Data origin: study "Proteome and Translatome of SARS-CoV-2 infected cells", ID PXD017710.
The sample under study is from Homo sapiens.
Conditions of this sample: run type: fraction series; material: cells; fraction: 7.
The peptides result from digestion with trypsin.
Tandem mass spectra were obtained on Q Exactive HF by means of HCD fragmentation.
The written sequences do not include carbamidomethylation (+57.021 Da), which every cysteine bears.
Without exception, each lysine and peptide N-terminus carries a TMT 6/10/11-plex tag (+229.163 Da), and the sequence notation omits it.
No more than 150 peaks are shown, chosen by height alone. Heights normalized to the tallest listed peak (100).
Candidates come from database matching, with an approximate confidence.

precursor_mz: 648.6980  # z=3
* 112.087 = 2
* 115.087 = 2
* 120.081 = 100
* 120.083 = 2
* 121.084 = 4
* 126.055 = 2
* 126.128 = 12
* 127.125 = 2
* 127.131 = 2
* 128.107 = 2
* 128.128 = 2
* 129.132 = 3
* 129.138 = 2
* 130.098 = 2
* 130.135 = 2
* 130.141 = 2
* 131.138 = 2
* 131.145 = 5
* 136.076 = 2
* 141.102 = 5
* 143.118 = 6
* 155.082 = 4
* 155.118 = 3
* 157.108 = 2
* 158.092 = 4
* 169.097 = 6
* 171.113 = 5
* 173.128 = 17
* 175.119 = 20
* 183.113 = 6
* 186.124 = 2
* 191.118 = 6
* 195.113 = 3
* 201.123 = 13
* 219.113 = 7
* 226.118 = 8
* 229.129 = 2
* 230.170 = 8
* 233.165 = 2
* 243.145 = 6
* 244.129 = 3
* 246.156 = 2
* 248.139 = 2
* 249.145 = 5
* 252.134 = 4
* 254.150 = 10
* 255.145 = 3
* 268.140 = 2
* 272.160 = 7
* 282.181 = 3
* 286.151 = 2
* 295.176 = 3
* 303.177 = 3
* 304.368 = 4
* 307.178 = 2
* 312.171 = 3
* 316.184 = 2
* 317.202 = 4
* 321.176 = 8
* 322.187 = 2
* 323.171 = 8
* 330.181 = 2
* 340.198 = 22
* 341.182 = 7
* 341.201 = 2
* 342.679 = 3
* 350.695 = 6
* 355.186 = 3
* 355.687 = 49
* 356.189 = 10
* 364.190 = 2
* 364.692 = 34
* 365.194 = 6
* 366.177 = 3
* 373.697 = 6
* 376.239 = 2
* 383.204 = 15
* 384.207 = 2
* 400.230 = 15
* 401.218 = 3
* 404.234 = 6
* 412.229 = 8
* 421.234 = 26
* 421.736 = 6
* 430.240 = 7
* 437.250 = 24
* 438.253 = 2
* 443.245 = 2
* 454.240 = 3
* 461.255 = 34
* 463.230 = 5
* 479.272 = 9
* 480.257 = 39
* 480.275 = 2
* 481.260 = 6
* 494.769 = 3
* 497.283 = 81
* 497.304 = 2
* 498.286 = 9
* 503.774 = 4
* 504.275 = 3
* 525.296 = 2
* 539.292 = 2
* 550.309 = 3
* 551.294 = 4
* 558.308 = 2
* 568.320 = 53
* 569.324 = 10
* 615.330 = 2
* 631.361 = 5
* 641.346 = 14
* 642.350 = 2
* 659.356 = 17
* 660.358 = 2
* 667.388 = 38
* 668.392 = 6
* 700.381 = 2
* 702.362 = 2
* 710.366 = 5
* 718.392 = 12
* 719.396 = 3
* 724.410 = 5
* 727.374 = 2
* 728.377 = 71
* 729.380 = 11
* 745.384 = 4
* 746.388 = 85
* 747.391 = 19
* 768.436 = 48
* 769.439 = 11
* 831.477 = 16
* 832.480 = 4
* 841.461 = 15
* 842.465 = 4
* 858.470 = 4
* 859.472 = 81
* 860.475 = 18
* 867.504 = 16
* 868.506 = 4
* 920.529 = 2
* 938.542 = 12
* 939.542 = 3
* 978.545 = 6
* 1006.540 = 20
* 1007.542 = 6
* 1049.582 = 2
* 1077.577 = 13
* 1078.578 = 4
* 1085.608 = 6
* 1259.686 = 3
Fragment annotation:
| m/z | ion |
|---|---|
| 120.081 | immonium F |
| 746.388 | b6 |
| 497.283 | y5 |
| 859.472 | b7 |
| 728.377 | b6-H2O |
| 568.320 | y6 |
| 768.436 | y8 |
| 480.257 | y5-NH3 |
| 667.388 | y7 |
| 461.255 | b3 |
| 175.119 | y1 |
| 1006.540 | b8 |
| 747.391 | b6 13C |
| 860.475 | b7 13C |
| 173.128 | SL-CO internal |
| 659.356 | b5 |
| 831.477 | a7 |
| 867.504 | y9 |
| 400.230 | y4 |
| 841.461 | b7-H2O |
| 383.204 | y4-NH3 |
| 641.346 | b5-H2O |
| 201.123 | SL internal |
| 1077.577 | b9 |
| 938.542 | y10 |
| 126.128 | reporter ion |
| 718.392 | a6 |
| 769.439 | y8 13C |
| 729.380 | b6-H2O 13C |
| 569.324 | y6 13C |
| 254.150 | AVT-H2O internal |
| 498.286 | y5 13C |
| 226.118 | PGA internal |
| 323.171 | APPG internal |
| 230.170 | whole tag |
| 272.160 | AVT internal |
| 219.113 | FA internal |
| 143.118 | AV-CO internal |
| 668.392 | y7 13C |
| 169.097 | AP internal |
| 978.545 | a8 |
| 1007.542 | b8 13C |
| 481.260 | y5-NH3 13C |
| 404.234 | b2 |
| 191.118 | FA-CO internal |
| 183.113 | SL-H2O internal |
| 1085.608 | y11 |
| 131.145 | reporter ion |
| 171.113 | AV internal |
| 141.102 | AP-CO internal |
| 631.361 | a5 |
| 249.145 | y5++ |
| 121.084 | immonium F 13C |
| 158.092 | y1-NH3 |
| 155.082 | GP internal |
| 842.465 | b7-H2O 13C |
| 1078.578 | b9 13C |
| 551.294 | y6-NH3 |
| 252.134 | PPG internal |
| 868.506 | y9 13C |
| 832.480 | a7 13C |
| 317.202 | b1 |
| 1259.686 | b11-H2O |
| 129.132 | reporter ion |
| 939.542 | y10 13C |
| 195.113 | PP internal |
| 303.177 | y3 |
| 719.396 | a6 13C |
| 130.135 | reporter ion |
| 128.128 | reporter ion |
| 642.350 | b5-H2O 13C |
| 129.138 | reporter ion |
| 131.138 | reporter ion |
| 127.131 | reporter ion |
| 660.358 | b5 13C |
| 112.087 | immonium R-NH3 |
| 127.125 | reporter ion |
| 376.239 | a2 |
| 157.108 | y1-H2O |
| 246.156 | y2 |
| 229.129 | y2-NH3 |
| 384.207 | y4-NH3 13C |
| 1049.582 | a9 |
| 130.141 | reporter ion |
| 286.151 | y3-NH3 |
| 558.308 | b4 |
| 920.529 | y10-H2O |
| 443.245 | b3-H2O |
Best candidate: SSGPTSLFAVTVAPPGAR (prob. 0.99)
Elemental formula: C84[13C]4H143N22[15N]O26; Precursor mass error: +2.2 ppm; Species: Homo sapiens